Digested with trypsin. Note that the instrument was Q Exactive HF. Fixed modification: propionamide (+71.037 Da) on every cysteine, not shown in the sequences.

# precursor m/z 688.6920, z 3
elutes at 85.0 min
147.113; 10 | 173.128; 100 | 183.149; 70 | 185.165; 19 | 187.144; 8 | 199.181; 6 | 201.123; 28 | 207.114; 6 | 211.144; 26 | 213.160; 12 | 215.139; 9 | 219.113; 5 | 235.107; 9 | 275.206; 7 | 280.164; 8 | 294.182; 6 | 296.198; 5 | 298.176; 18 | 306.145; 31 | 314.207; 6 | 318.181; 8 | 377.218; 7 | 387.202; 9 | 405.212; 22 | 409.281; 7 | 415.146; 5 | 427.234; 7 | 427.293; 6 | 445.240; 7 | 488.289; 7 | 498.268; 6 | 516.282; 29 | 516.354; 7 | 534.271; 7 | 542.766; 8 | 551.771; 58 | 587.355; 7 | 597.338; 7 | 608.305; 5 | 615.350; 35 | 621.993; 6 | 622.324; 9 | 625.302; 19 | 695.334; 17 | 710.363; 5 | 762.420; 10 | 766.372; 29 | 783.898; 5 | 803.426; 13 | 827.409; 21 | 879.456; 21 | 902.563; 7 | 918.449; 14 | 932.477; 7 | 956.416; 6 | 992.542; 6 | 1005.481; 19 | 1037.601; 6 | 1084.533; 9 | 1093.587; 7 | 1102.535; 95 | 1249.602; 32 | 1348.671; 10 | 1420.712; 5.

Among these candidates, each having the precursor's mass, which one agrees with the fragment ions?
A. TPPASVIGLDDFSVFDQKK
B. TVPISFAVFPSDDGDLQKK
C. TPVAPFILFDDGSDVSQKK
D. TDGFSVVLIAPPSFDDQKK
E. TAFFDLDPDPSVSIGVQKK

Which one? B, TVPISFAVFPSDDGDLQKK.

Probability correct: 99%
Peak labels: a2 (173.128), y10 (1102.535), int. PI-28 (183.149), y10^2+ (551.771), int. PISFAV (615.350), y11 (1249.602), int. SFA (306.145), int. PISFA (516.282), b2 (201.123), int. PI (211.144), int. SFAV (405.212), y15^2+ (827.409), y11^2+ (625.302), y9 (1005.481), b3 (298.176), y8 (918.449), y7 (803.426), y1 (147.113), y12 (1348.671), int. SF (235.107), y10-18 (1084.533), b3-18 (280.164), int. FAV (318.181), y10-18^2+ (542.766), y17^2+ (932.477), y4 (516.354), y2 (275.206), int. SF-28 (207.114), int. PSDD (415.146), int. FA (219.113), y13^2+ (710.363), y14^2+ (783.898)